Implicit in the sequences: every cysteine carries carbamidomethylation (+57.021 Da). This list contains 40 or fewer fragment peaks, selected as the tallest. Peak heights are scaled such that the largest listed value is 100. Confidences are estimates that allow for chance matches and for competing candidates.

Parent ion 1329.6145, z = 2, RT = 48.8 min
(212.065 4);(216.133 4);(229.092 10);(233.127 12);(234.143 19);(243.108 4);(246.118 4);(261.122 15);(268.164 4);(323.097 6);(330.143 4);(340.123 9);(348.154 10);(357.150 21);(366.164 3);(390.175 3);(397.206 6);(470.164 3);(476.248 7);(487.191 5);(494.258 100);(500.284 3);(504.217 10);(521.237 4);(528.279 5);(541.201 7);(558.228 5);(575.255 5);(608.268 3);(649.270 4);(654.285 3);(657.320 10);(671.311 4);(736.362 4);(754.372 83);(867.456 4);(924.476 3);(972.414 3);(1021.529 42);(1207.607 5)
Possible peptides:
  NNQFALDWFSNNWPGIPYPYSK | 0.99
Mods: none
Formula: C127H168N30O34
Calculated monoisotopic mass: 2657.2339 Da
Mass error: -7.3 ppm
Source protein: Aminopeptidase N-like protein peptidase family M1 (Fjoh_4868, A5FA98)
Organism: Flavobacterium johnsoniae
Order not shown by the fragments: L6-N12, S21-K22
Annotation: 494.26 y(4) | 754.37 y(6) | 1021.53 y(9) | 357.15 b(3) | 234.14 y(2) | 261.12 internal PY | 233.13 internal PY-28 | 348.15 internal PYS | 229.09 b(2) | 657.32 y(5) | 504.22 b(4) | 340.12 b(3)-17 | 476.25 y(4)-18 | 397.21 y(3) | 558.23 b(5)-17 | 1207.61 y(10) | 487.19 b(4)-17 | 575.26 b(5) | 528.28 internal PGIPY | 736.36 y(6)-18 | 867.46 y(7) | 212.07 b(2)-17 | 216.13 y(2)-18 | 521.24 internal PYPY | 243.11 internal NQ | 671.31 b(6)-17 | 268.16 internal PGI | 330.14 internal PYS-18 | 608.27 internal PYPYS | 924.48 y(8) | 390.18 internal NQF | 972.41 b(8)-17

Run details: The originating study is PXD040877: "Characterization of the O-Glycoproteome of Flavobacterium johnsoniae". This one is from Flavobacterium johnsoniae UW101. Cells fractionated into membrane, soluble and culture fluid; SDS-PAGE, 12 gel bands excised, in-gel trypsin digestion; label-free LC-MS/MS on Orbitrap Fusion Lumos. The digestion used trypsin. Mass spectrometer: Orbitrap Fusion Lumos.